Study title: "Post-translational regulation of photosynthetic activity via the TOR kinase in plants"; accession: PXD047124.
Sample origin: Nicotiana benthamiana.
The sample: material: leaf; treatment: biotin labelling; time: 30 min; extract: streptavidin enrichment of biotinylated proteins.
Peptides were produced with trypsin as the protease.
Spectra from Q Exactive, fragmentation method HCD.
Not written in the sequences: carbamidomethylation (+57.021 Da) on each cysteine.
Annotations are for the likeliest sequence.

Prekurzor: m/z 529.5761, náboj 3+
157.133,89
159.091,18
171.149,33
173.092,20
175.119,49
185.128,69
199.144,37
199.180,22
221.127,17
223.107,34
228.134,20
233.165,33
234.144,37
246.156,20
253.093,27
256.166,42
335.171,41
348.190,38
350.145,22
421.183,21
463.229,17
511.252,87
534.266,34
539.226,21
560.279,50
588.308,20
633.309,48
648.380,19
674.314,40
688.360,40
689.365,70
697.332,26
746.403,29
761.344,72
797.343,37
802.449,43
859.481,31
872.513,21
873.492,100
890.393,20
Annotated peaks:
m/z 234.144: y2+
m/z 348.190: y3+
m/z 511.252: y4+
m/z 674.314: y5+
m/z 761.344: y6+
m/z 890.393: y7+
m/z 421.183: b4+
m/z 534.266: b5+
m/z 697.332: b6+
m/z 350.145: int(PHD)
m/z 463.229: int(PHDL)
Hits: {"APHDLYESYYNSK": "99%"}
Elemental formula: C72H99N17O24; Calculated monoisotopic mass: 1585.7049 Da; Error: +1.0 ppm; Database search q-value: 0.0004; Protein: Endoplasmin homolog (NtHsp90er-2, G9MD87); Position in protein: 404-416; Measured neutral mass: 1585.706 Da